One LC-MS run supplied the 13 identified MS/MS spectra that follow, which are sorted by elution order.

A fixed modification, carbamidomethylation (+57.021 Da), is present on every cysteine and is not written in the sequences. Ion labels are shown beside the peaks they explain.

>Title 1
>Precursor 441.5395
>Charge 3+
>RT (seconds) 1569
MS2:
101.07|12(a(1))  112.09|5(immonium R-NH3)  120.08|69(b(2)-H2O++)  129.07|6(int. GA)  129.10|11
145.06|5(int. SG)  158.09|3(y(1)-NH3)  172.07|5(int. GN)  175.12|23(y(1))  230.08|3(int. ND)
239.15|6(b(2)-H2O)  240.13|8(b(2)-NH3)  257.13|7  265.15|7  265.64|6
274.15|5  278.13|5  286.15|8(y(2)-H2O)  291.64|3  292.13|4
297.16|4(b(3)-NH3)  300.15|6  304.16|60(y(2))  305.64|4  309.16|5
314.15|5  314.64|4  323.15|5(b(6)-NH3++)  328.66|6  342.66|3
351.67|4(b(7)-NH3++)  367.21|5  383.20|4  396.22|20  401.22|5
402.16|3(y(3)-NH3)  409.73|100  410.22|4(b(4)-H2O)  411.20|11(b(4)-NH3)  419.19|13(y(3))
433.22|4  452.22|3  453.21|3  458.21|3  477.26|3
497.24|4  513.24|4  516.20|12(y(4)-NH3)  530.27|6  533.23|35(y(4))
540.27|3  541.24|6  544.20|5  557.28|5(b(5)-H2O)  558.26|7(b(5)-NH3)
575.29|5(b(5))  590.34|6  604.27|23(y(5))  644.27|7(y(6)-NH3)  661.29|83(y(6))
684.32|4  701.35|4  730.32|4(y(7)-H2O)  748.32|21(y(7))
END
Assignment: QKGNFSGANDER, high, 99%
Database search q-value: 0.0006 | Protein match: Mitochondrial inner membrane m-AAA protease component YTA12 (YTA12, P40341) | Order not fixed by the main ion series: Q1-F5

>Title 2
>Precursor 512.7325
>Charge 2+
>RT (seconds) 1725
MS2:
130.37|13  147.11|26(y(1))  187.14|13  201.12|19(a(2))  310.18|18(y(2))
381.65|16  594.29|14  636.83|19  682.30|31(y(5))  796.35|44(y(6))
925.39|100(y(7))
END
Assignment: VENEDQYK, high, 99%
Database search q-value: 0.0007 | Protein match: Cytochrome c oxidase subunit 6, mitochondrial (COX6, P00427) | Order not fixed by the main ion series: E4-Q6

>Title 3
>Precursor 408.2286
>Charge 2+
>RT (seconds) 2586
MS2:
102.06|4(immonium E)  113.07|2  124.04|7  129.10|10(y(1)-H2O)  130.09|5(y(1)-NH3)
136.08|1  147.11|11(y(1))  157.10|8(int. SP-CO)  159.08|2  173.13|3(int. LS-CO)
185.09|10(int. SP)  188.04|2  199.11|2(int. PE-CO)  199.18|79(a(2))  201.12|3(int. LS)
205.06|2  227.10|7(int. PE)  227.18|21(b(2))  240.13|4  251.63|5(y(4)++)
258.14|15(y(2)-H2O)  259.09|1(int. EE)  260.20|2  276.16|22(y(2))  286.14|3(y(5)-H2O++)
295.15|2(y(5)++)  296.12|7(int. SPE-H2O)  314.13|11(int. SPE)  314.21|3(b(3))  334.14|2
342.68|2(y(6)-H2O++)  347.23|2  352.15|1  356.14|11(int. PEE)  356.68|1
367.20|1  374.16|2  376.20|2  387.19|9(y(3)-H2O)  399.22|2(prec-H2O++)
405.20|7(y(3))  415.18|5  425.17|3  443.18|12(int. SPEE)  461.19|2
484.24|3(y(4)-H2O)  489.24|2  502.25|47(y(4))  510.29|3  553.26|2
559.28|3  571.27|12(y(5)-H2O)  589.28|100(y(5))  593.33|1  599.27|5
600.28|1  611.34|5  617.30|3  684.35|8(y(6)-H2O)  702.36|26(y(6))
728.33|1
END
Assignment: LLSPEEK, high, 99%
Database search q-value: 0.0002 | Order not fixed by the main ion series: none

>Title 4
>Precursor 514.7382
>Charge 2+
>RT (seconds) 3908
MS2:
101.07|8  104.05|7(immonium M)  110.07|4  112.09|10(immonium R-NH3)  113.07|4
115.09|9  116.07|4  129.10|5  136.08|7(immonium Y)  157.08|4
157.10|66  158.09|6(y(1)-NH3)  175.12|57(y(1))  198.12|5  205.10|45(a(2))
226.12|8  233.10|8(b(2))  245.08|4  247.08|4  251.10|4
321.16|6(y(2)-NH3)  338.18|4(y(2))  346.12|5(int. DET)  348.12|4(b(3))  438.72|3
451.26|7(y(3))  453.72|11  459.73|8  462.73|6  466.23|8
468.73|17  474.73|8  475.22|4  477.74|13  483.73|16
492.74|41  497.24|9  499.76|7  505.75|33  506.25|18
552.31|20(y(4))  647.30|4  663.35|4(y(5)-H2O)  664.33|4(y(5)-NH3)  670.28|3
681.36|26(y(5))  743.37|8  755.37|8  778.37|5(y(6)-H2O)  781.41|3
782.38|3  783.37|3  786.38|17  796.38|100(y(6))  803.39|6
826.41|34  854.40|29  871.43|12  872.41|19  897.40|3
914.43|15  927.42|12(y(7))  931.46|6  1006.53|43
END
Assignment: TMDETLYR, high, 99%
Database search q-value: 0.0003 | Protein match: Small ribosomal subunit protein mS45 (MRPS35, P53292) | Order not fixed by the main ion series: none

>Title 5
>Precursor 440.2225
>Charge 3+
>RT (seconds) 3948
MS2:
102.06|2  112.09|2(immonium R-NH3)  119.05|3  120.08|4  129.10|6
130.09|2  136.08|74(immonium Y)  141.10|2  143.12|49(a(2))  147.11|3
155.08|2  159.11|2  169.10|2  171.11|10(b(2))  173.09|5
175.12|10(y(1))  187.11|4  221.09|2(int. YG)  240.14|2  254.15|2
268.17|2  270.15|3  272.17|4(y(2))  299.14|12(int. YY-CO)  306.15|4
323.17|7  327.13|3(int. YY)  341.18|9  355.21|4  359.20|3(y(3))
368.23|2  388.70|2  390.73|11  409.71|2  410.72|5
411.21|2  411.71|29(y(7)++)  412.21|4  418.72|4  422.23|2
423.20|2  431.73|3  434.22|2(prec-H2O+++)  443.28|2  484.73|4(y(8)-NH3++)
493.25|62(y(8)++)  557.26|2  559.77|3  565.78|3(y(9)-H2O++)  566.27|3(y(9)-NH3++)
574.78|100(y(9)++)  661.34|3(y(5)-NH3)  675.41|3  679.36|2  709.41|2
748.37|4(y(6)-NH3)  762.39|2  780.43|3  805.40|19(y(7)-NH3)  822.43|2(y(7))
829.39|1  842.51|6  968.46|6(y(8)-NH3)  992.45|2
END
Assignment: GLYYGSYRSPR, high, 99%
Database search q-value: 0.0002 | Order not fixed by the main ion series: G1-L2, G5-R8

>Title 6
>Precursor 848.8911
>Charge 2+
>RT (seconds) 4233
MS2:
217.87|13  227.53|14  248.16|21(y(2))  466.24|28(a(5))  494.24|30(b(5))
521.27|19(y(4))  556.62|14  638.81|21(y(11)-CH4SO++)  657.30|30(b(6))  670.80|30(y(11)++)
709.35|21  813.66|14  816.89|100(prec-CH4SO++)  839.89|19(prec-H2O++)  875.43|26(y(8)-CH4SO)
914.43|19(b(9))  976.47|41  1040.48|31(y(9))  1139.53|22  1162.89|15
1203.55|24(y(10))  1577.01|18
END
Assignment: AAVDHYTGVM(+15.99)DCLTK, fairly high, 90%
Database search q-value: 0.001 | Protein match: Mitochondrial 2-oxodicarboxylate carrier 1 (ODC1, Q03028) | Order not fixed by the main ion series: A1-D4, T7-V9, M10-D11, C12-L13, T14-K15

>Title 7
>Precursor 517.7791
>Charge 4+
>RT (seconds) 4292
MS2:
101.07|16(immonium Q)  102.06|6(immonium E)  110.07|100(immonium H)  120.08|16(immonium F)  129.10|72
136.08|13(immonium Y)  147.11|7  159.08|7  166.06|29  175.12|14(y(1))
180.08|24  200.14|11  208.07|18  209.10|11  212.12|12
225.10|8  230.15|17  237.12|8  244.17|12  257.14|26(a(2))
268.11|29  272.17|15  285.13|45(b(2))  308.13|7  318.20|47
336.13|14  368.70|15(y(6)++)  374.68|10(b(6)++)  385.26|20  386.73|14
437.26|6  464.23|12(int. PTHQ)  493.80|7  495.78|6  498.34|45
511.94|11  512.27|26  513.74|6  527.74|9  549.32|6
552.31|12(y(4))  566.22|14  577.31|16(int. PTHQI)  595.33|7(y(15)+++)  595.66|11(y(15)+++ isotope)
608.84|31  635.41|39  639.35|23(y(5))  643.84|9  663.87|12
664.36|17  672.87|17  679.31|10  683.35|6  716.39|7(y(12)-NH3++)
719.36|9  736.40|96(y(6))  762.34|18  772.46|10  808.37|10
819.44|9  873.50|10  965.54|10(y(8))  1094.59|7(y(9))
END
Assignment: FHPTHQIIETKPSTLYR, high, 99%
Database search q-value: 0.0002 | Protein match: Small ribosomal subunit protein bS1m (MRP51, Q02950) | Order not fixed by the main ion series: F1-H2, P3-Q6, T10-K11, T14-Y16

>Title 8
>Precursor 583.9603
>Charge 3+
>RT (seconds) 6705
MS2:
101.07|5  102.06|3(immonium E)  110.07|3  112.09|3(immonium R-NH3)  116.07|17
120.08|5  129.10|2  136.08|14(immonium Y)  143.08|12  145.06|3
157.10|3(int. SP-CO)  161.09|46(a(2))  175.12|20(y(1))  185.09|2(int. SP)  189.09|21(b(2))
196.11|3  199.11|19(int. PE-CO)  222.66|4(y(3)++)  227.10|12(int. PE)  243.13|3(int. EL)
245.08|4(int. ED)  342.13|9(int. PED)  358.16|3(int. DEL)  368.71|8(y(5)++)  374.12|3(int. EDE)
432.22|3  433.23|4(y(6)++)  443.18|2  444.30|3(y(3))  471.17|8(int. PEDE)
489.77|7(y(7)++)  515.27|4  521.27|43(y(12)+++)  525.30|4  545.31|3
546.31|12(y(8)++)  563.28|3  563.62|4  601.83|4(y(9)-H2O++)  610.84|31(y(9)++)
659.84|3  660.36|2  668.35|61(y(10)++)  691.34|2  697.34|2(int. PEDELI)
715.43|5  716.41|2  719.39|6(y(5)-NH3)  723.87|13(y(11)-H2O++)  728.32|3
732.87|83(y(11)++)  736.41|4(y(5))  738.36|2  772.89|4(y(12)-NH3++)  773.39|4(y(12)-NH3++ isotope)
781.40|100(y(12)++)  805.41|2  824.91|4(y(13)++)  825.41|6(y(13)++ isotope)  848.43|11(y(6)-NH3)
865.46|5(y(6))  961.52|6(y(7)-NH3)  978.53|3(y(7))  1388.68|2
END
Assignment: TSPEDELIEYELRR, high, 99%
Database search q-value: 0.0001 | Protein match: Protein PET122, mitochondrial (PET122, P10355) | Order not fixed by the main ion series: Y10-E11, L12-R13

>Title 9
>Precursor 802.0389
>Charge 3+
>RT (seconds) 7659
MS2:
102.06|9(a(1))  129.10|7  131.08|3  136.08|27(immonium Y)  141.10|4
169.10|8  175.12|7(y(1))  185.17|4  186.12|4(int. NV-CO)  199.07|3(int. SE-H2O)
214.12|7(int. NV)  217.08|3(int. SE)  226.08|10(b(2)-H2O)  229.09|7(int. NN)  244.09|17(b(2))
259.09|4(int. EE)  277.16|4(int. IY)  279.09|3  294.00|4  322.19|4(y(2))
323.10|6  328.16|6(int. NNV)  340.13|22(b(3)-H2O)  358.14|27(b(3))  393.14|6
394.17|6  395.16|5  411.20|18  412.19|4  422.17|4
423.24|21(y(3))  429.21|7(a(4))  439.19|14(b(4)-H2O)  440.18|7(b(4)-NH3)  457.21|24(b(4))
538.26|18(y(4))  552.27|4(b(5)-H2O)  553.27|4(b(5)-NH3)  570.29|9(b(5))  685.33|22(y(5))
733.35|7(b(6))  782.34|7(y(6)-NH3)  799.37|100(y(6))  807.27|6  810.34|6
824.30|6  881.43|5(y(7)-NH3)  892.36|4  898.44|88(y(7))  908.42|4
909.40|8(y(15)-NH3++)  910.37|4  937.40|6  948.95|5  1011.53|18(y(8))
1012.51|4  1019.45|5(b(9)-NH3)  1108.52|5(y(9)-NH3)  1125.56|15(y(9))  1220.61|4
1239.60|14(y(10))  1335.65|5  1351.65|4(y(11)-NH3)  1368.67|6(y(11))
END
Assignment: ENNVIYSSEENNLVNFDTFR, high, 99%
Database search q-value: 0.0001 | Protein match: Glycerol-3-phosphate dehydrogenase, mitochondrial (GUT2, P32191) | Order not fixed by the main ion series: E1-N2, S7-E9

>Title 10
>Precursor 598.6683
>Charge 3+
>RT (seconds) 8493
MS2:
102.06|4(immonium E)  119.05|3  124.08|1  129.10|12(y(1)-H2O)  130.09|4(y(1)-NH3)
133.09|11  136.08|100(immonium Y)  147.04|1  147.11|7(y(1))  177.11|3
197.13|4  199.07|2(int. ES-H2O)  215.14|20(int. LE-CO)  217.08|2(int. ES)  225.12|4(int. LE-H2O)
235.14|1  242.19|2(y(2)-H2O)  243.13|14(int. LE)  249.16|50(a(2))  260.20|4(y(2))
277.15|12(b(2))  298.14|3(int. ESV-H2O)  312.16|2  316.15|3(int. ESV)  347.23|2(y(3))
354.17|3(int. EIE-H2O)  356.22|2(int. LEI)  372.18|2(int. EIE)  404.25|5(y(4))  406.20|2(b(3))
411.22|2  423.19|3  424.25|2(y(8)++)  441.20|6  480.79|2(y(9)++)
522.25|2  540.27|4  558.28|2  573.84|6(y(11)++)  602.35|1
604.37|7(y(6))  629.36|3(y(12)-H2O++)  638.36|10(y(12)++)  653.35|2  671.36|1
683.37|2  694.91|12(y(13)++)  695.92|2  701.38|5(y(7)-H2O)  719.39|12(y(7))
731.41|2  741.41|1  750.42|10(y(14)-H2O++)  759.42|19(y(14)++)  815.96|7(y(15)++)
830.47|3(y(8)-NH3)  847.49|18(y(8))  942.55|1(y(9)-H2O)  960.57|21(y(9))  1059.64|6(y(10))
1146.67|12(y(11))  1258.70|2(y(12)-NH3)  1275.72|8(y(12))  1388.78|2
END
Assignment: YLEIESVIKDSIGSLK, high, 99%
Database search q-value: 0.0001 | Protein match: Mitochondrial metal transporter 2 (MMT2, Q08970) | Order not fixed by the main ion series: S11-I12

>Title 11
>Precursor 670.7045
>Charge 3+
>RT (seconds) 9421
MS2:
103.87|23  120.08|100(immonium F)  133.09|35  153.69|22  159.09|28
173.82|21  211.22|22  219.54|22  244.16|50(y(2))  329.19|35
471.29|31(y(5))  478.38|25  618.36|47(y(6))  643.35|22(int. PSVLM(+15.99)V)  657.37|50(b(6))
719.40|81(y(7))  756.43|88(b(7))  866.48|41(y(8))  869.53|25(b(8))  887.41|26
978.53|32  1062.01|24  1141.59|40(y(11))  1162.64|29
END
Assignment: IPSVLM(+15.99)VLSSTFTFGGLPK, fairly high, 90%
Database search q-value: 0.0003 | Protein match: Mitochondrial distribution and morphology protein 38 (MDM38, Q08179) | Order not fixed by the main ion series: I1-M6, S9-T11, G15-L17, P18-K19

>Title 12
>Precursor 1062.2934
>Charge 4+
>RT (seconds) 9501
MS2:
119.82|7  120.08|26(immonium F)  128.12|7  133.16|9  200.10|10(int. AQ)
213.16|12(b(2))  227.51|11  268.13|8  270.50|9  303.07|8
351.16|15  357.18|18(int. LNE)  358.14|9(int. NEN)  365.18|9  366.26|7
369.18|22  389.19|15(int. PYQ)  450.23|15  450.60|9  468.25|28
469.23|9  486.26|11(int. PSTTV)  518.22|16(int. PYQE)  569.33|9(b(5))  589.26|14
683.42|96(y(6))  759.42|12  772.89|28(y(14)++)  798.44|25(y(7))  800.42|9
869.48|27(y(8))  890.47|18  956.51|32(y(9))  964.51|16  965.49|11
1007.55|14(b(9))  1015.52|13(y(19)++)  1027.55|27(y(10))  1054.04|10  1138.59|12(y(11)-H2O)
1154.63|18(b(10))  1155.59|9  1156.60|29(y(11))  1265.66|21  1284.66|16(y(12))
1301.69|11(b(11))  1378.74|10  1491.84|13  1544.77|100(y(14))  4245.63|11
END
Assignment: IVLNENPLNFFAQVEQAAFAPSTTVPYQEASADPVLQAR, fairly high, 90%
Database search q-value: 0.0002 | Protein match: Peroxisomal catalase A (CTA1, P15202) | Order not fixed by the main ion series: I1-V2, L3-E5, N6-N9, A12-A20, P21-V25, P26-Y27, P34-R39

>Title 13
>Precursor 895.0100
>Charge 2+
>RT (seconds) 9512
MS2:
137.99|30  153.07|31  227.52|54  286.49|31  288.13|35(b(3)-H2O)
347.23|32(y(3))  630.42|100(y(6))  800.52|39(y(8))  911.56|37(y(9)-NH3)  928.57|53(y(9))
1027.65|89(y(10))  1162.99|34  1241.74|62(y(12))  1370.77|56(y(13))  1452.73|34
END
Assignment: GFTLEDVVQAVGILSLK, fairly high, 90%
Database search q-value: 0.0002 | Protein match: Aspartate--tRNA ligase, mitochondrial (MSD1, P15179) | Order not fixed by the main ion series: G1-L4, D6-V7, A10-V11, G12-L14, S15-K17

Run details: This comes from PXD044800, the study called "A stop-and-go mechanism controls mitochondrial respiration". The sample was sourced from Saccharomyces cerevisiae. Sample conditions: material: mitochondria. Proteins were subjected to digestion with trypsin. Mass spectrometer used: Orbitrap Exploris 480.